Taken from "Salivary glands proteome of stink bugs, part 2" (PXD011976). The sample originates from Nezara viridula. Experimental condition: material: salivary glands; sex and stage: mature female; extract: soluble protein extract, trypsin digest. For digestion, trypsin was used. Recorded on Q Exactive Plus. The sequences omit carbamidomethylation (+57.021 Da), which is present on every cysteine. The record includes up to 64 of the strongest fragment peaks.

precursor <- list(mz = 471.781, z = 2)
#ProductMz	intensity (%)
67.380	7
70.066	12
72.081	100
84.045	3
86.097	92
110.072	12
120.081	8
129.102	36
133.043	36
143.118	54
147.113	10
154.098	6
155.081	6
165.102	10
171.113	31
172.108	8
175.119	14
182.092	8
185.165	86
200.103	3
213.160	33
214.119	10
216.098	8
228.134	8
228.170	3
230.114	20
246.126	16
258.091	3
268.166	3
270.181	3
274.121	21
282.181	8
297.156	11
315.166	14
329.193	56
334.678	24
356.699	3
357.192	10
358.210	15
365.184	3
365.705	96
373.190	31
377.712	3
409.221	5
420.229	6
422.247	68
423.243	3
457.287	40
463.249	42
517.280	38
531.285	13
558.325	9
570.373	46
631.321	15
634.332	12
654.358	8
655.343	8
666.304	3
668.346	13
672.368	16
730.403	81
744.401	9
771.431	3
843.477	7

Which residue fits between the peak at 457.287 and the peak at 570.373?
Peak-to-peak difference 113.086; matches leucine or isoleucine (L/I), residue mass 113.084.

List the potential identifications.
VLCLKPGR [0.99]

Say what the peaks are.
- immonium P, 70.066
- immonium V, 72.081
- immonium L/I, 86.097
- immonium C(cam), 133.043
- int(PG), 155.081
- y1+, 175.119
- a2+, 185.165
- b2+, 213.160
- int(LC-CO), 246.126
- int(LC), 274.121
- y3+, 329.193
- y6-NH3++, 357.192
- y6++, 365.705
- b3+, 373.190
- y7++, 422.247
- y4+, 457.287
- y5+, 570.373
- y6+, 730.403
Probable co-eluting peptide: QAINPCIK, charge 2, m/z 472.26; its peaks: y1+ 147.113, b2+ 200.103, y3+ 420.229, y4+ 517.280, y5+ 631.321, y6+ 744.401